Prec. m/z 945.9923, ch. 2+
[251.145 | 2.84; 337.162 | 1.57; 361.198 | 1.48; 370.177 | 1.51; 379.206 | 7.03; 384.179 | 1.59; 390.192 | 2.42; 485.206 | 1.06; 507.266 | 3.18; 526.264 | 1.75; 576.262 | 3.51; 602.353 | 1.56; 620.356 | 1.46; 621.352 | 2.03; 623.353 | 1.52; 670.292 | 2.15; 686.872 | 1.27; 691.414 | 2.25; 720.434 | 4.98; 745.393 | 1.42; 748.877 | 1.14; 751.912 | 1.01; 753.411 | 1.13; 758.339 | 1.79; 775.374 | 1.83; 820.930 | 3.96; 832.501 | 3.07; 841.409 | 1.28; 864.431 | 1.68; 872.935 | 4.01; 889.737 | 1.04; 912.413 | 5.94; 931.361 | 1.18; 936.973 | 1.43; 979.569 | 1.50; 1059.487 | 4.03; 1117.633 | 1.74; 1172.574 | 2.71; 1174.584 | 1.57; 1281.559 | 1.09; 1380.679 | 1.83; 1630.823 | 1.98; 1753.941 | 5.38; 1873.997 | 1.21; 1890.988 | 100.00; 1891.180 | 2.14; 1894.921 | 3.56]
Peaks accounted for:
- 390.192: y4
- 576.262: y6
- 912.413: y9
- 1059.487: y10
- 1172.574: y11
- 820.930: y15 2+
- 1753.941: y16
- 379.206: b3
- 507.266: b4
- 620.356: b5
- 832.501: b7
- 979.569: b8
- 686.872: b12 2+
- 1630.823: b14
- 872.935: b16 2+
- 758.339: y8-NH3
- 361.198: b3-H2O
- 864.431: b16-NH3 2+
- 936.973: precursor-H2O 2+
- 1890.988: precursor
- 337.162: internal-HQA
Matches:
  HIQQIVLFHQAGEEGGK - 99%
Modifications: none
Formula: C84H131N25O25
Precursor mass error: -2.5 ppm
Share of listed intensity explained: 77%
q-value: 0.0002
Source protein: Coiled-coil domain-containing protein 80 (CCDC80, Q76M96)
Residues: 183-199
Organism: Homo sapiens
Measured neutral mass: 1889.970 Da
Order not shown by the fragments: H9-A11

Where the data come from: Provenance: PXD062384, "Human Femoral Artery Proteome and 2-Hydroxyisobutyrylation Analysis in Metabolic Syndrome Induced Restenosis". Derived from Homo sapiens. Digestion: trypsin. Instrument | timsTOF Pro. Where isotope peaks gave a fragment's charge, it was converted to its singly charged m/z.